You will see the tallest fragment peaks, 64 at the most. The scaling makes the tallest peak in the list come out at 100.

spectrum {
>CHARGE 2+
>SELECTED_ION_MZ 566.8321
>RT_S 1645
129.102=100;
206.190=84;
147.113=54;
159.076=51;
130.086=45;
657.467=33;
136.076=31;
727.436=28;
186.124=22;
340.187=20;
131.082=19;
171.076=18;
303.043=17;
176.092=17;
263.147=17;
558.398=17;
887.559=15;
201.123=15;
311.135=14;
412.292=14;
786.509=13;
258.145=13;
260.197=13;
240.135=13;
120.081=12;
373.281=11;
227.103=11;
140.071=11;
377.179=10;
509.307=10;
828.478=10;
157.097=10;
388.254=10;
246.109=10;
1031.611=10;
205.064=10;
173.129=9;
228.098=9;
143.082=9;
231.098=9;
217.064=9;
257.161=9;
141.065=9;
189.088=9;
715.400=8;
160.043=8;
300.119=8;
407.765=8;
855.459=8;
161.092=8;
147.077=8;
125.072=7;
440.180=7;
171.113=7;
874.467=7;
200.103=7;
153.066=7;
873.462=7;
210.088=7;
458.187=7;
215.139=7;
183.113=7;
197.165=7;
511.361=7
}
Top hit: TGSTEVGKLIK
Certainty: confident
Close rivals: none
PTMs: none
Theoretical neutral mass: 1131.6499 Da
Intensity explained: 44%
Species: Homo sapiens
Peak annotations: 129.10 = y1-H2O, 130.09 = y1-NH3, 131.08 = a2, 141.07 = b2-H2O, 147.11 = y1, 159.08 = b2, 228.10 = b3-H2O, 246.11 = b3, 260.20 = y2, 373.28 = y3, 412.29 = int. GKLI, 458.19 = b5-H2O, 558.40 = y5, 657.47 = y6, 786.51 = y7, 855.46 = b9-H2O, 873.46 = b9, 874.47 = b9 M+1, 887.56 = y8, 1031.61 = y10

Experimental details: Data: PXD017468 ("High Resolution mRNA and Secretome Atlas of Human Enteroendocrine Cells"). Sample source (organism): Homo sapiens. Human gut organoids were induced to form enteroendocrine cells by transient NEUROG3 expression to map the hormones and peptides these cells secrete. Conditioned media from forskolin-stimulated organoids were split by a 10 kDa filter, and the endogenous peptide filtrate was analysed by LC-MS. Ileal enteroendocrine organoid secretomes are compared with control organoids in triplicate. Conditions of this sample: material: organoid conditioned medium; treatment: forskolin; dose: 10 µM; time: 24 h secretion after 5 days differentiation; extract: 10 kDa filtrate, endogenous peptides. enzyme=trypsin. Fragmentation: HCD; instrument: Q Exactive HF.